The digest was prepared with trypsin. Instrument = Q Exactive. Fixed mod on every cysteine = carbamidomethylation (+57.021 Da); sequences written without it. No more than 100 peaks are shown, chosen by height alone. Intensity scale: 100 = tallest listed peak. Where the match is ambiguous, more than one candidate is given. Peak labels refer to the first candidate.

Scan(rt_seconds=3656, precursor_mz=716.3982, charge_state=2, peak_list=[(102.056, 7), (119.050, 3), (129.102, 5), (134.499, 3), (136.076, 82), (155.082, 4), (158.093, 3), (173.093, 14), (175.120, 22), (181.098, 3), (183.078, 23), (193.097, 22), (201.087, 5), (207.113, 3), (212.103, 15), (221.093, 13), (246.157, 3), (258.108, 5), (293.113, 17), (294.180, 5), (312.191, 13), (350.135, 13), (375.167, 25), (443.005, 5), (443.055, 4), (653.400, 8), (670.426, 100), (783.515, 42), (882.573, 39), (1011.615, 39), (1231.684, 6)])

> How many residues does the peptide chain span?
Peptide length = 13 residues.

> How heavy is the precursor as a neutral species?
Multiplying (m/z − 1.00728) by 2 gives a neutral mass of 1430.782 Da.

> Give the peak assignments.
[(670.426, "y6"), (136.076, "Imm-Y"), (783.515, "y7"), (882.573, "y8"), (1011.615, "y9"), (183.078, "b2-H2O"), (193.097, "GY-CO internal"), (175.120, "y1"), (293.113, "YE internal"), (173.093, "a2"), (221.093, "GY internal"), (350.135, "GYE internal"), (312.191, "IPT internal"), (653.400, "y6-NH3"), (102.056, "a1"), (1231.684, "y11"), (201.087, "b2"), (294.180, "IPT-H2O internal"), (258.108, "b3"), (246.157, "y2"), (158.093, "y1-NH3")]

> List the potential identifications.
EAGYEVIPTLIAR
Posterior probability: 0.99
Not ruled out: n/a

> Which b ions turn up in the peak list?
b2 and b3.

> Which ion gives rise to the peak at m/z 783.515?
m/z 783.515 = y7; the last 7 residues (IPTLIAR), charge 1+.

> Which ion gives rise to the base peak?
m/z 670.426 is labelled y6, which refers to the last 6 residues (PTLIAR), charge 1+.